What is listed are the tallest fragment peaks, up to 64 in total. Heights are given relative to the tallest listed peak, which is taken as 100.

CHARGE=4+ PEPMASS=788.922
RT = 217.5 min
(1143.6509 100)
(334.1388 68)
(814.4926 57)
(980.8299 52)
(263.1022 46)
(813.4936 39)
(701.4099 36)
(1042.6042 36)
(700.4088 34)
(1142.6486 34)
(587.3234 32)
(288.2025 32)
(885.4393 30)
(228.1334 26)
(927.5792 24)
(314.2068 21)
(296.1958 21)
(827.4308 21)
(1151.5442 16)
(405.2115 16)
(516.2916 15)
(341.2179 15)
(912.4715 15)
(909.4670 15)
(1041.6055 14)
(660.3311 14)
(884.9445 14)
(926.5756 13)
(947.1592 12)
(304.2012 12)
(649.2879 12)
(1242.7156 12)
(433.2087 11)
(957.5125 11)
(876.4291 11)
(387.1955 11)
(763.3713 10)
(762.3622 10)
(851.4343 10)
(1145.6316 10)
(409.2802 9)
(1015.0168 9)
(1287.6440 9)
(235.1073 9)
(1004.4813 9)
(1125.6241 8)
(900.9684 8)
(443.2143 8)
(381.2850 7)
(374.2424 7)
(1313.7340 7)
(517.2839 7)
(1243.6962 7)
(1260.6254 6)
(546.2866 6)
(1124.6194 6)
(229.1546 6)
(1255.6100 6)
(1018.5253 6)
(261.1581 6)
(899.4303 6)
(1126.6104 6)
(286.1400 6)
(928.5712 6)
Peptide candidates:
#1 VLTLSERPLDFLDLERPATTPQNEEIR (strong)
PTMs: none | Cleavages seen: 12 of 26 | Species: Callithrix jacchus | Observed mass: 3151.659 Da | Order taken from the database: S5-D10, F11-L12, L14-R16, P17-T20, P21-Q22, I26-R27
What each peak is:
(1143.6509 100) ?
(334.1388 68) ?
(814.4926 57) ?
(980.8299 52) y25^3
(263.1022 46) ?
(813.4936 39) ?
(701.4099 36) ?
(1042.6042 36) ?
(700.4088 34) ?
(1142.6486 34) ?
(587.3234 32) ?
(288.2025 32) y2
(885.4393 30) y7
(228.1334 26) ?
(927.5792 24) ?
(314.2068 21) b3
(296.1958 21) b3-H2O
(827.4308 21) y14^2
(1151.5442 16) ?
(405.2115 16) ?
(516.2916 15) ?
(341.2179 15) ?
(912.4715 15) ?
(909.4670 15) y23^3
(1041.6055 14) ?
(660.3311 14) y5
(884.9445 14) y15^2
(926.5756 13) ?
(947.1592 12) y24^3
(304.2012 12) ?
(649.2879 12) ?
(1242.7156 12) ?
(433.2087 11) ?
(957.5125 11) ?
(876.4291 11) y15-NH3^2
(387.1955 11) ?
(763.3713 10) ?
(762.3622 10) ?
(851.4343 10) ?
(1145.6316 10) ?
(409.2802 9) b4-H2O
(1015.0168 9) y17^2
(1287.6440 9) ?
(235.1073 9) ?
(1004.4813 9) ?
(1125.6241 8) b10+i
(900.9684 8) ?
(443.2143 8) ?
(381.2850 7) ?
(374.2424 7) ?
(1313.7340 7) ?
(517.2839 7) ?
(1243.6962 7) ?
(1260.6254 6) ?
(546.2866 6) y4
(1124.6194 6) b10
(229.1546 6) ?
(1255.6100 6) y11
(1018.5253 6) y26^3
(261.1581 6) ?
(899.4303 6) ?
(1126.6104 6) ?
(286.1400 6) ?
(928.5712 6) ?

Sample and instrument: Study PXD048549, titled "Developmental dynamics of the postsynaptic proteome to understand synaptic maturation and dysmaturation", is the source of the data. The study covers Callithrix jacchus and Mus musculus. Conditions of this sample: health: normal; time: adult; extract: postsynaptic density fraction. The digest was prepared with trypsin. Instrument used: Q Exactive HF-X. Fragmentation used: HCD.